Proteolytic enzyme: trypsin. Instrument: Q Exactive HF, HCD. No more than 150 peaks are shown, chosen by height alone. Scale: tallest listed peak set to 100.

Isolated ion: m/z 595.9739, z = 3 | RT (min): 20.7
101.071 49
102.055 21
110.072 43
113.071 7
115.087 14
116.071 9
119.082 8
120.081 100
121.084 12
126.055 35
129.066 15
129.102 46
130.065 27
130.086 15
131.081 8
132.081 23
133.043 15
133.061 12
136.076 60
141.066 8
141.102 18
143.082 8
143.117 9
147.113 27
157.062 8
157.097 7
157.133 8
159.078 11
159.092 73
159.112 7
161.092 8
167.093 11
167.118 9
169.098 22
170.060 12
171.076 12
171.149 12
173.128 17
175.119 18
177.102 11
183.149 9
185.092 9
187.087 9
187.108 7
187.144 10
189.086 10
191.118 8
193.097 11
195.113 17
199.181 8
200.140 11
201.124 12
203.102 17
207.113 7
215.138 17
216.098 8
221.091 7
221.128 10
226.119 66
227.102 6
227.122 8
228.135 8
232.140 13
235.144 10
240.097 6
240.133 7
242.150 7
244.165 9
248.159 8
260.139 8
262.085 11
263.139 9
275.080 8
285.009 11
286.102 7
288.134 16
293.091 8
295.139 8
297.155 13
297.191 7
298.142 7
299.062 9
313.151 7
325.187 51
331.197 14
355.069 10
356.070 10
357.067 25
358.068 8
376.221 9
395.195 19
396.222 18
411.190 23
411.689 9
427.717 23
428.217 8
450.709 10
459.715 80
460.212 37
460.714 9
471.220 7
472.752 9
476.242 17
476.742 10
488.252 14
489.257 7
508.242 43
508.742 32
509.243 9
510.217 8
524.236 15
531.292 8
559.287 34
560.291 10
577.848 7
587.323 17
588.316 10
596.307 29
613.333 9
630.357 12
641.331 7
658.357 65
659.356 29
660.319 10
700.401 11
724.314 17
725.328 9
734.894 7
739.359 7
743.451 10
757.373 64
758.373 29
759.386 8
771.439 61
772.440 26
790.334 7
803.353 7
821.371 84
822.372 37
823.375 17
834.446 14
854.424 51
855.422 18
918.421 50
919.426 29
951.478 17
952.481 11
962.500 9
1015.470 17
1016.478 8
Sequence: APQVYVLPPPAEEM(+15.99)TK (confidence 99%)
Molecular formula: C81H128N18O25S
Monoisotopic mass: 1784.9019 Da
Share of listed intensity explained: 53%
Stretches of unproven order: A1-P2, A11-E12
Assignments:
101.071,Imm-Q
102.055,Imm-E
116.071,y2-NH3++
129.102,y1-H2O
130.086,y1-NH3
136.076,Imm-Y
141.102,a2
147.113,y1
169.098,b2
248.159,y2
297.155,b3
298.142,internal PAE
325.187,internal PQV
331.197,y3-CH4SO
376.221,internal YVL
395.195,y3
396.222,b4
411.190,y7++
411.689,y7++ 13C
427.717,y8-CH4SO++
428.217,y8-CH4SO++ 13C
450.709,y8-H2O++
459.715,y8++
476.242,y9-CH4SO++
476.742,y9-CH4SO++ 13C
488.252,internal PQVY
489.257,internal PQVY 13C
508.242,y9++
508.742,y9++ 13C
509.243,y9++ 13C2
524.236,y4
531.292,a5
559.287,b5
560.291,b5 13C
630.357,a6
641.331,b6-NH3
658.357,b6
659.356,b6 13C
660.319,y6-CH4SO
700.401,internal PQVYVL
724.314,y6
757.373,y7-CH4SO
758.373,y7-CH4SO 13C
771.439,b7
772.440,b7 13C
803.353,y7-H2O
821.371,y7
822.372,y7 13C
823.375,y7 13C2
854.424,y8-CH4SO
855.422,y8-CH4SO 13C
918.421,y8
919.426,y8 13C
951.478,y9-CH4SO
952.481,y9-CH4SO 13C
1015.470,y9
1016.478,y9 13C